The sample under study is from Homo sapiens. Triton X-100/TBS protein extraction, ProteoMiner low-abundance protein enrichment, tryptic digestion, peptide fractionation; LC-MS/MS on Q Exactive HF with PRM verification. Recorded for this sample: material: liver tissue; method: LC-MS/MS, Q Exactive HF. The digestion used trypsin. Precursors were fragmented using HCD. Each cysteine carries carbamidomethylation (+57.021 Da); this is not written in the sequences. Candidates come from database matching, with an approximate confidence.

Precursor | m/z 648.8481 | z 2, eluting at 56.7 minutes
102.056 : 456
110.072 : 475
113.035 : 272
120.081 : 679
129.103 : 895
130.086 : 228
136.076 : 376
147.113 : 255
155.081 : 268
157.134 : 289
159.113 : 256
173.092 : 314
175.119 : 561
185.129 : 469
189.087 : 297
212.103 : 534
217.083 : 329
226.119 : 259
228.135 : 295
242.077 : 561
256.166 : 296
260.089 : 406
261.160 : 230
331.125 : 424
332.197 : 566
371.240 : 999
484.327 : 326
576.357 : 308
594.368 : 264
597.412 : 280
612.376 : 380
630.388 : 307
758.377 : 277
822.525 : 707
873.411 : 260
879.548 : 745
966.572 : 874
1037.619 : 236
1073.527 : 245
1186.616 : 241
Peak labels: 175.119 [y1 +R] | 371.240 [y3 +PV] | 484.327 [y4 +L] | 597.412 [y5 +L] | 822.525 [y7 +PQ] | 879.548 [y8 +G] | 966.572 [y9 +S] | 1037.619 [y10 +A] | 260.089 [b2 +[Carbamyl]-SE] | 331.125 [b3 +A] | 242.077 [b2-H2O] | 102.056 [Imm-E]
Candidate peptides:
1. [Carbamyl]-SEASGPQLLPVR [99%]
PTMs: carbamylation on the N-terminus | Chemical formula: C55H93N17O19 | Calculated monoisotopic mass: 1295.6834 Da | Precursor error: -1.3 ppm | Matched intensity: 40% | Neutral mass: 1295.682 Da | Stretches of unproven order: S1-E2, P6-Q7, P10-V11